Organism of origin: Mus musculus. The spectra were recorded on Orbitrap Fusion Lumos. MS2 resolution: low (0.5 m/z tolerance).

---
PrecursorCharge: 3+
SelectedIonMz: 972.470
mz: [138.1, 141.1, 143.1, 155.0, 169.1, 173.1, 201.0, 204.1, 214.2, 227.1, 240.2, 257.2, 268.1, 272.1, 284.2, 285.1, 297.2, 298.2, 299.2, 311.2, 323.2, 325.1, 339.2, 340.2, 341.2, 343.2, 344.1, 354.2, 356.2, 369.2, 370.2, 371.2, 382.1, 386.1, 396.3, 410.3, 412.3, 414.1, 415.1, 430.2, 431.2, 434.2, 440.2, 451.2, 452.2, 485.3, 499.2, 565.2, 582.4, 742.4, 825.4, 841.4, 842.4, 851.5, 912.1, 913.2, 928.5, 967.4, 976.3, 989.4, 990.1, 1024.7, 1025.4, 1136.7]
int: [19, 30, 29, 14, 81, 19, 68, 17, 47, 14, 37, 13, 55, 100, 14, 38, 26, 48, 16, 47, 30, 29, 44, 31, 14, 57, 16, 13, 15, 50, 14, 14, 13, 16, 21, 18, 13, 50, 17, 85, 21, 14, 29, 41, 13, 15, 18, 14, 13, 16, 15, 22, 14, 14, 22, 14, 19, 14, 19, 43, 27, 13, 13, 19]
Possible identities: none found
Neutral mass: 2914.388 Da